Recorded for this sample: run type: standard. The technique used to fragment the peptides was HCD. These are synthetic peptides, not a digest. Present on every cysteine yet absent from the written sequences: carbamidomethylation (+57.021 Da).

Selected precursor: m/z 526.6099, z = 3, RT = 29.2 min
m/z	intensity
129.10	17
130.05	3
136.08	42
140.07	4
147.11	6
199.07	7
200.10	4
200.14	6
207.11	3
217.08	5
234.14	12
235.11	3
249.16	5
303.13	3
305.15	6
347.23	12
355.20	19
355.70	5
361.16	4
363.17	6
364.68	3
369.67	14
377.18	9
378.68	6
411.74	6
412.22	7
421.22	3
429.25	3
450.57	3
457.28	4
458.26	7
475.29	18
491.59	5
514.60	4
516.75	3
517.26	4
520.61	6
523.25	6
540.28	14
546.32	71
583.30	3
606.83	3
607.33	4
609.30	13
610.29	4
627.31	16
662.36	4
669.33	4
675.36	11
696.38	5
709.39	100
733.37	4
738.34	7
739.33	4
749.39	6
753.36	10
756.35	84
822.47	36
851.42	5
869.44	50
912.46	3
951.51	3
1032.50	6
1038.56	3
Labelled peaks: y1-H2O 129.10, Y immonium 136.08, y1 147.11, int(SE-H2O) 199.07, int(AQ) 200.10, int(YA-CO) 207.11, int(SE) 217.08, y2 234.14, int(YA) 235.11, b6-H2O++ 305.15, y3 347.23, y6++ 355.20, int(YAQ) 363.17, b7-H2O++ 369.67, b7++ 378.68, y7++ 411.74, b4 412.22, y4-H2O 457.28, y4-NH3 458.26, y4 475.29, b9++ 516.75, prec-H2O+++ 520.61, b5-NH3 523.25, b5 540.28, y5 546.32, b6-H2O 609.30, b6 627.31, y6 709.39, b7-H2O 738.34, b7-NH3 739.33, b7 756.35, y7 822.47, b8-H2O 851.42, b8 869.44, y8 951.51, b9 1032.50
Matches:
* KGPEQSELYAQLSK (99%)
Modifications: none
Explained intensity: 83%
Backbone bonds with an ion: 10 of 13